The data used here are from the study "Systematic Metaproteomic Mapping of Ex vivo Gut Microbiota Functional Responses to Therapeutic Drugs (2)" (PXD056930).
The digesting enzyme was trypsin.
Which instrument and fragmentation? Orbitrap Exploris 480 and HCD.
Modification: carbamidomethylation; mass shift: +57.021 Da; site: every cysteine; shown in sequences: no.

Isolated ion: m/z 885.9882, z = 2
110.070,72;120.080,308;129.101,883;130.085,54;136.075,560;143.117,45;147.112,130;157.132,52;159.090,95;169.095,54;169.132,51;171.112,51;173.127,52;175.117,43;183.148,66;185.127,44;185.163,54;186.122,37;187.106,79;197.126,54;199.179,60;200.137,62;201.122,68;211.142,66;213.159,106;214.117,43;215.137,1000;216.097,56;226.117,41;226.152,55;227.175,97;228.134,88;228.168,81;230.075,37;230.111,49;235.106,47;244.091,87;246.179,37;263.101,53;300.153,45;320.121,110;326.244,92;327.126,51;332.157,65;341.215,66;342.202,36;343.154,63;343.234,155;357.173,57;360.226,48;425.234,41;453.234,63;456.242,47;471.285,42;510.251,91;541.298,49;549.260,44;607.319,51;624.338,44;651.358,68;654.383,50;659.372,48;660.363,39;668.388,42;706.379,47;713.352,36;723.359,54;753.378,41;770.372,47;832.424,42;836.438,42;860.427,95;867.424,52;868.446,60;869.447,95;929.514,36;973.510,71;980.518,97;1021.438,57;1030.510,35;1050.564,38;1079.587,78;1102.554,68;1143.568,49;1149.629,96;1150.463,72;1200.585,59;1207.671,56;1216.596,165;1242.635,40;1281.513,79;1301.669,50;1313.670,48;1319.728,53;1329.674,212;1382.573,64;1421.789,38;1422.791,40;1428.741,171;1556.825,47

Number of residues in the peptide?
Number of residues: 15.

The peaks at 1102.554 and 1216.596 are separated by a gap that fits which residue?
Delta = 114.042; match: asparagine (N) (residue mass 114.043).

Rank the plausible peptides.
VSYPIYHIENIVKPV, high, 99%

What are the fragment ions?
imm H 110.070 | imm Y 136.075 | b2-H2O 169.095 | b2 187.106 | y2-H2O 197.126 | y2 215.137 | b3-H2O 332.157 | y3 343.234 | int(IEN) 357.173 | int(ENIV) 456.242 | b6 723.359 | a7 832.424 | y14²⁺ 836.438 | b7 860.427 | b8 973.510 | b9 1102.554 | b10 1216.596 | b11 1329.674 | y12 1421.789 | y12+i 1422.791 | b12 1428.741 | b13 1556.825